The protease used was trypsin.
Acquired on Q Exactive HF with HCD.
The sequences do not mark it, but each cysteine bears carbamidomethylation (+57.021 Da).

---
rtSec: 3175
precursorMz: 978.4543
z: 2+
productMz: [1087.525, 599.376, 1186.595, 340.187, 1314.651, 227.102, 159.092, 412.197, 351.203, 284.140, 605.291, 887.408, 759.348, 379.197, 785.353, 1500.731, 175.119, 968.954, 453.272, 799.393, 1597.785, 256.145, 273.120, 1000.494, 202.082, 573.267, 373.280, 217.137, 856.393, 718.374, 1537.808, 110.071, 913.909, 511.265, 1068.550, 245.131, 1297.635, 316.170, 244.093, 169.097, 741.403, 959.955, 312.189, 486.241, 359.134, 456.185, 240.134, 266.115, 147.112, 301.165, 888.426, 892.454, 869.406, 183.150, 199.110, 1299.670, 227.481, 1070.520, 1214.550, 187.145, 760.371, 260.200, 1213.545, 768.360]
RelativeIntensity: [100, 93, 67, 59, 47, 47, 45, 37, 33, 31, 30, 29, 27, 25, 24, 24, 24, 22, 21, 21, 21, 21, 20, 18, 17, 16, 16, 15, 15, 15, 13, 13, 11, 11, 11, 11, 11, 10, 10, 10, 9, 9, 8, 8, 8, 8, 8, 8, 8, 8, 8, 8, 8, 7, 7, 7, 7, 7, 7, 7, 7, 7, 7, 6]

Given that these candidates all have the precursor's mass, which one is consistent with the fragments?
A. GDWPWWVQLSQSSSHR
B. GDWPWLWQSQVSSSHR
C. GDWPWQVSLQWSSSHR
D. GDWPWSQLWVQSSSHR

Option C, GDWPWQVSLQWSSSHR. The matched b and y ions number 10 for A, 10 for B, 14 for C and 10 for D.

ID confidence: 99%
Ion assignments: 110.071 -> Imm-H | 159.092 -> Imm-W | 175.119 -> y1 | 256.145 -> internal-WP-CO | 284.140 -> internal-WP | 359.134 -> b3 | 412.197 -> internal-PWQ | 456.185 -> b4 | 486.241 -> y4 | 511.265 -> internal-PWQV | 573.267 -> y5 | 759.348 -> y6 | 799.393 -> y13++ | 887.408 -> y7 | 1000.494 -> y8 | 1087.525 -> y9 | 1186.595 -> y10 | 1297.635 -> y11-NH3 | 1314.651 -> y11 | 1500.731 -> y12 | 1597.785 -> y13